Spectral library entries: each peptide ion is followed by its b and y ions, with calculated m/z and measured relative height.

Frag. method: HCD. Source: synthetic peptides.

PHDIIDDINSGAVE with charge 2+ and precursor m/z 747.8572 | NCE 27
247.129(100%) y2;1248.585(71%) b12
624.796(68%) b12^2+;589.278(55%) b11^2+
148.060(53%) y1;919.452(29%) b8
806.368(24%) b7;674.331(18%) b13^2+
1033.495(18%) b9;463.230(17%) b4
691.341(17%) b6;517.251(16%) b9^2+
560.767(16%) b10^2+;350.146(11%) b3
1120.527(11%) b10;1177.548(11%) b11
462.219(10%) y5;235.119(8%) b2
318.166(7%) y3;375.187(6%) y4
689.346(6%) y7;1347.654(4%) b13
403.688(3%) b7^2+;460.230(3%) b8^2+

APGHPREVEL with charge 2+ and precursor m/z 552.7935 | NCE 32
742.409(100%) y6;517.275(47%) y9^2+
936.490(38%) y8;440.238(16%) y7^2+
487.246(16%) b9^2+;363.178(12%) b4
879.468(10%) y7;132.102(9%) y1
973.485(8%) b9;169.097(7%) b2
1033.542(7%) y9;468.749(6%) y8^2+
844.442(6%) b8;422.725(5%) b8^2+
373.191(3%) b7^2+;645.357(3%) y5
745.374(2%) b7

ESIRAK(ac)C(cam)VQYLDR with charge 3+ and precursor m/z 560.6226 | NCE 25
566.293(100%) y4;694.352(94%) y5
403.230(30%) y3;793.420(22%) y6
732.393(19%) y11^2+;953.451(19%) y7
444.224(16%) b7^2+;887.440(14%) b7
675.851(13%) y10^2+;557.787(12%) b9^2+
727.410(12%) b6;493.758(11%) b8^2+
986.509(10%) b8;290.146(9%) y2
775.909(9%) y12^2+;175.119(7%) y1
364.208(7%) b6^2+;347.680(5%) y5^2+
397.214(5%) y6^2+;477.229(5%) y7^2+
639.319(5%) b10^2+;283.650(4%) y4^2+
557.304(4%) b5;1114.567(4%) b9
562.282(3%) y8^2+;217.082(1%) b2
486.267(1%) b4

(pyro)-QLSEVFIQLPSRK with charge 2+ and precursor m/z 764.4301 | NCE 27
487.299(100%) y4;540.266(87%) b5
728.441(74%) y6;988.594(62%) y8
441.198(58%) b4;687.335(54%) b6
841.525(45%) y7;600.383(42%) y5
800.419(21%) b7;312.155(19%) b3
544.335(18%) y9^2+;494.801(17%) y8^2+
652.372(10%) y11^2+;1087.662(9%) y9
147.113(8%) y1;1041.562(7%) b9
608.856(6%) y10^2+;303.214(3%) y2
390.246(3%) y3;421.266(3%) y7^2+
928.477(2%) b8;1381.747(2%) b12
225.123(1%) b2

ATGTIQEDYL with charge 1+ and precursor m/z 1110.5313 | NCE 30
331.161(100%) b4;444.245(45%) b5
816.373(31%) b8;572.304(30%) b6
667.293(23%) y5;701.346(22%) b7
173.092(20%) b2;295.165(16%) y2
230.114(14%) b3;979.437(9%) b9
539.235(8%) y4

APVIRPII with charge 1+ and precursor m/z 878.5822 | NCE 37
268.166(100%) b3;537.351(88%) b5
169.097(72%) b2;381.250(28%) b4
342.239(21%) y3;498.340(13%) y4
747.488(8%) b7;611.424(6%) y5
245.186(5%) y2;634.404(5%) b6

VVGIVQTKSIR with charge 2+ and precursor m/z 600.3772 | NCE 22
501.309(100%) y9^2+;831.505(48%) y7
1001.610(41%) y9;732.436(28%) y6
369.250(19%) b4;256.166(18%) b3
550.843(17%) y10^2+;199.144(14%) b2
604.378(14%) y5;375.235(10%) y3
472.798(10%) y8^2+;175.119(4%) y1
468.318(4%) b5

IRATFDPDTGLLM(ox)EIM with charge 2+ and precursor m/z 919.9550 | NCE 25
788.887(100%) b14^2+;704.373(62%) b6
845.429(48%) b15^2+;724.366(44%) b13^2+
1300.690(42%) b12;1187.605(32%) b11
1135.537(16%) y10;650.848(15%) b12^2+
589.346(14%) b5;263.142(13%) y2
916.452(13%) b8;539.220(12%) y4
1017.500(11%) b9;1074.521(11%) b10
594.306(10%) b11^2+;1576.768(10%) b14
150.058(7%) y1;822.410(7%) y7
392.185(6%) y3;652.304(6%) y5
270.192(5%) b2;442.277(5%) b4
537.764(4%) b10^2+;923.458(3%) y8

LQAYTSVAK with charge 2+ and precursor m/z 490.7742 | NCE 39
218.150(100%) y2;242.150(93%) b2
505.298(58%) y5;147.113(56%) y1
739.398(56%) y7;404.250(54%) y4
317.218(36%) y3;668.361(30%) y6
313.187(22%) b3;476.250(13%) b4
867.457(5%) y8

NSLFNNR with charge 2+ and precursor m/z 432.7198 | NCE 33
550.273(100%) y4;663.357(42%) y5
175.119(41%) y1;403.205(31%) y3
202.082(14%) b2;750.389(14%) y6
289.162(7%) y2;315.166(7%) b3

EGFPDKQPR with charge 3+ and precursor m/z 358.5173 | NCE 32
643.352(100%) y5;272.172(83%) y2
528.325(79%) y4;370.706(75%) y6^2+
175.119(51%) y1;400.230(37%) y3
740.405(18%) y6;322.180(12%) y5^2+
264.666(7%) y4^2+;136.589(3%) y2^2+
187.071(2%) b2;444.240(2%) y7^2+

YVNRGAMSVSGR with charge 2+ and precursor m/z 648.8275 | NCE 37
764.372(100%) y8;175.119(95%) y1
636.313(34%) y6;505.273(32%) y5
879.414(29%) b8;978.483(28%) b9
263.139(22%) b2;533.283(10%) b4
707.350(10%) y7;792.382(10%) b7
319.172(9%) y3;661.342(9%) b6
1122.536(9%) b11;418.241(8%) y4
517.762(7%) y10^2+

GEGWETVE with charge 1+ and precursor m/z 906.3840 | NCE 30
559.215(100%) b5;187.071(96%) b2
247.129(94%) y2;430.172(88%) b4
660.262(87%) b6;759.331(58%) b7
148.060(57%) y1;477.219(27%) y4
348.177(25%) y3

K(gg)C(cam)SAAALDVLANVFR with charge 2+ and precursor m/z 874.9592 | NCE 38
1346.743(100%) y13;818.488(76%) y7
1188.674(73%) y11;1117.636(66%) y10
1046.599(52%) y9;933.515(49%) y8
1259.711(48%) y12;175.119(42%) y1
1506.773(36%) y14;719.420(27%) y6
606.336(25%) y5;322.187(17%) y2
403.176(16%) b2;535.299(14%) y4
421.256(10%) y3;490.208(10%) b3
561.245(8%) b4;632.282(7%) b5
703.319(6%) b6